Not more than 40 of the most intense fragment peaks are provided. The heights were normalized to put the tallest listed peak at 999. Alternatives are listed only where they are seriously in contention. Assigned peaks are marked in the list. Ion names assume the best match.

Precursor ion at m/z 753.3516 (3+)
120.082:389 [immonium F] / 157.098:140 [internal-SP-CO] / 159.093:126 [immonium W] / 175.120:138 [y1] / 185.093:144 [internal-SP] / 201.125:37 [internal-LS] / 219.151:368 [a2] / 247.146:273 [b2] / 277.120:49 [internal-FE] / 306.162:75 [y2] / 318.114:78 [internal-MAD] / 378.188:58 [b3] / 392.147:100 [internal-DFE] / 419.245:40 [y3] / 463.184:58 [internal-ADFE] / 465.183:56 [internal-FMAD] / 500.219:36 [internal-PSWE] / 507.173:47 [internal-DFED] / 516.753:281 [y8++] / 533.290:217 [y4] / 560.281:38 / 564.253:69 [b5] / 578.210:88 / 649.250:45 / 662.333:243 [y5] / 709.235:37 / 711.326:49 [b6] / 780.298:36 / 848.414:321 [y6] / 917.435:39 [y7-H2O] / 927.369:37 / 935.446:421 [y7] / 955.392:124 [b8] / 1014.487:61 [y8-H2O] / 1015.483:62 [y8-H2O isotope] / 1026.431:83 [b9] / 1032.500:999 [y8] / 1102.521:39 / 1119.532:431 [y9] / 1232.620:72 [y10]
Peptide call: VFMADFEDALSPSWENLMR
Reliability: firm, 99%
Chemical formula: C101H148N24O31S2; Calculated mass: 2257.0184 Da; Bond coverage: 15 of 18; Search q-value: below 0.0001; Protein match: Malate synthase (MLS, Q9LZC3); Residues: 123-141; Precursor neutral mass: 2257.033 Da; Stretches of unproven order: V1-F2, A4-D5, E7-D8

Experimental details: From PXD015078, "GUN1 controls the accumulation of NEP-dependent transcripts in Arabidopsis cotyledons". This sample is of Arabidopsis thaliana origin. The sample: strain: Col-0; genotype: wild type; material: seedlings (cotyledons); treatment: lincomycin; time: 6 days after sowing; extract: soluble protein fraction. Enzymatic digestion was performed using trypsin. The mass spectrometer used for acquisition was Q Exactive.